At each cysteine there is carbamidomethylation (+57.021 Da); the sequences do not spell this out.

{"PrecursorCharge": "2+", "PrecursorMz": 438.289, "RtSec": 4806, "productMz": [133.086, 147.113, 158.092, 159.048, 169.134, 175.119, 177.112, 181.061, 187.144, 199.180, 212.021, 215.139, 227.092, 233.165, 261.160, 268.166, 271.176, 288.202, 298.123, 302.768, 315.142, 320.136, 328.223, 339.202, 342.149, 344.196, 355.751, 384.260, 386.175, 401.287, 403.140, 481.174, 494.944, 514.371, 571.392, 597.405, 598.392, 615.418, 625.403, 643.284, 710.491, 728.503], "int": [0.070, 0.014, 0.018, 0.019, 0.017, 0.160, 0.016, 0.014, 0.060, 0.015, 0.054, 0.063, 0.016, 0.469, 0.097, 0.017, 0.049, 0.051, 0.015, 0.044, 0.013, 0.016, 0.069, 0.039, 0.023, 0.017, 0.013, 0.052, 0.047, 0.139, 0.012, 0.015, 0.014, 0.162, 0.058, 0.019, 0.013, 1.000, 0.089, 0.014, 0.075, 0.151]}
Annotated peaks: 175.119 is y1 +R, 288.202 is y2 +L, 401.287 is y3 +L, 514.371 is y4 +L, 615.418 is y5 +T, 728.503 is y6 +L, 261.160 is b2 +FL, 158.092 is y1-NH3, 271.176 is y2-NH3, 384.260 is y3-NH3, 597.405 is y5-H2O, 598.392 is y5-NH3, 710.491 is y6-H2O, 355.751 is y6-H2O++, 344.196 is b3-H2O, 233.165 is a2, 187.144 is LT-CO internal, 215.139 is LT internal, 328.223 is LTL internal
Hits:
* FLTLLLR (prob. 0.99)
Modifications: none
Formula: C43H74N10O9
Calculated mass: 874.5640 Da
Backbone bonds with an ion: 6 of 6
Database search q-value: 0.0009

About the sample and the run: The protease used was trypsin. The data come from Q Exactive.